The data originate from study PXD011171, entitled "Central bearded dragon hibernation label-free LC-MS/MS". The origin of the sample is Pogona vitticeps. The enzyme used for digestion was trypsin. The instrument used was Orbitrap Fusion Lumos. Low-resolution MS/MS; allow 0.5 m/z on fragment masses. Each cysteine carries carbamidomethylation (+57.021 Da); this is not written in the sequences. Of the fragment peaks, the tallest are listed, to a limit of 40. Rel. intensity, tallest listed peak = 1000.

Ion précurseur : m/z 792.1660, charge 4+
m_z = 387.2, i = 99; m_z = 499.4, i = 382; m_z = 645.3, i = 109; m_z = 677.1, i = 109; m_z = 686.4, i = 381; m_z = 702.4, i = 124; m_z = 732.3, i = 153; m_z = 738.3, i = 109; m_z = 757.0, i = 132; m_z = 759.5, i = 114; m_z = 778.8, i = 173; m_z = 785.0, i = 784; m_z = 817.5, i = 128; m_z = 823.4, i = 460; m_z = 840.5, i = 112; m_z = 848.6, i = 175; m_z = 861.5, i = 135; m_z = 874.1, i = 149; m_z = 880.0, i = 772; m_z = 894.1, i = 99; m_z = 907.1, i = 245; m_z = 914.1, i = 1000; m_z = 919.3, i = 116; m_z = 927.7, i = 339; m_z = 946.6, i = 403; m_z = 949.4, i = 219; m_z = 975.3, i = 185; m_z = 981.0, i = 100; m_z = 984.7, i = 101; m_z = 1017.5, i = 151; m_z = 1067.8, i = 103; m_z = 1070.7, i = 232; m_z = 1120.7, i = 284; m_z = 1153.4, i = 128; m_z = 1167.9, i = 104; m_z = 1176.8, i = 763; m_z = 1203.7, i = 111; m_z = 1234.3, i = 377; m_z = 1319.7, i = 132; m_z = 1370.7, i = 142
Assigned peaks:
y5: 499.4
y21^3: 785.0
y22^3: 823.4
y8: 848.6
y24^3: 880.0
y26^3: 946.6
y9: 949.4
y21-H2O^2: 1167.9
y21^2: 1176.8
y22^2: 1234.3
Peptide: LGASVTGIDPLEENIRTAELHTSFDPALAK
Match confidence: probable
PTMs: none
Molecular formula: C139H225N37O47
Calculated monoisotopic mass: 3164.6354 Da
Precursor mass error: -0.1 ppm
Cleavages seen: 7 of 29
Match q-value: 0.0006
Protein: Ubiquinone biosynthesis O-methyltransferase, mitochondrial (COQ3, A0A6J0SRV9)
Location: 141-170
Observed mass: 3164.635 Da